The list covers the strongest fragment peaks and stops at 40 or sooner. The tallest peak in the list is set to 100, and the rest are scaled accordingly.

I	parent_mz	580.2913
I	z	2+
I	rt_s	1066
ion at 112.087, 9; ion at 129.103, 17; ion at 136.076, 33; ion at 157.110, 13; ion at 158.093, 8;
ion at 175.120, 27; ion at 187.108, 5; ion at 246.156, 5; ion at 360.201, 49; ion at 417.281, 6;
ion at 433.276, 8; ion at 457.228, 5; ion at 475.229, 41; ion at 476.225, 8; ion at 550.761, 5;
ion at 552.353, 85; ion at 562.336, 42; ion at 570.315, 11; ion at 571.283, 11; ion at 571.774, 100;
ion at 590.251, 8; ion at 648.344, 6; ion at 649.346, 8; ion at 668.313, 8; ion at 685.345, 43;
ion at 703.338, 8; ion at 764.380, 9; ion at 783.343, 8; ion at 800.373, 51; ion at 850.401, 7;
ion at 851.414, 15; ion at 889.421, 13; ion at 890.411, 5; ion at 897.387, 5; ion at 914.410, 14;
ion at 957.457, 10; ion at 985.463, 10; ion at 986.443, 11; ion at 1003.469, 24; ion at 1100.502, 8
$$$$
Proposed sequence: RNWLDDNAR 90%
Modifications: none
Formula: C48H74N18O16
Calculated mass: 1158.5530 Da
Intensity explained: 65%
Bonds covered: 8 of 8
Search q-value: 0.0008
Cleavage: one end was not made by the enzyme
Labelled peaks: 112.087 = imm(R-NH3); 157.110 = y1-H2O; 158.093 = y1-NH3; 175.120 = y1; 246.156 = y2; 360.201 = y3; 457.228 = b3; 475.229 = y4; 570.315 = b4; 571.283 = precursor-H2O^2+; 571.774 = precursor-NH3^2+; 590.251 = y5; 668.313 = b5-NH3; 685.345 = b5; 703.338 = y6; 783.343 = b6-NH3; 800.373 = b6; 889.421 = y7; 897.387 = b7-NH3; 914.410 = b7; 957.457 = a8; 985.463 = b8; 986.443 = y8-NH3; 1003.469 = y8

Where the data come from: The analysed material came from Desulfofundulus sp. TPOSR. Recorded for this sample: strain: TPOSR (DSM 110707); genome: GCF_011393055.1; material: cells; treatment: methanol (20 mM) as electron donor; time: mid-exponential phase. Enzymatic digestion was performed using trypsin. Acquisition: HCD on Orbitrap Exploris 480.